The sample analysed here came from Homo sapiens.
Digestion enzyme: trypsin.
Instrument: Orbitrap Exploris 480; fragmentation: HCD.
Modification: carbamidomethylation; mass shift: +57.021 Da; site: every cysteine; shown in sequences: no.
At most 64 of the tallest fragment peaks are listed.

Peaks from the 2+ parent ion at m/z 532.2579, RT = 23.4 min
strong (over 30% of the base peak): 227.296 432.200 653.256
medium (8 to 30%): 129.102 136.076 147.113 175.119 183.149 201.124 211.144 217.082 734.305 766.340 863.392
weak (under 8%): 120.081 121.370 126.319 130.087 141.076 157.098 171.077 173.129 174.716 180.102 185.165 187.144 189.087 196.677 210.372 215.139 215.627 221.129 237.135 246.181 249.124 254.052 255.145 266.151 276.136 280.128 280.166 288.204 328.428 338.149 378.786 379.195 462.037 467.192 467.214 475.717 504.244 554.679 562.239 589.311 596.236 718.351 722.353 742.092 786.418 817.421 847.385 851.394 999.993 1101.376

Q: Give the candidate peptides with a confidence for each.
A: LSPLGEEM(+31.99)R, very likely, 90%

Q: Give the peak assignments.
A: {"173.129": "a2", "175.119": "y1", "201.124": "b2", "280.166": "b3-H2O", "338.149": "y2", "432.200": "y7²⁺", "467.192": "y3", "475.717": "y8²⁺", "596.236": "y4", "653.256": "y5", "766.340": "y6", "863.392": "y7"}

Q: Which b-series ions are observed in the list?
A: b2.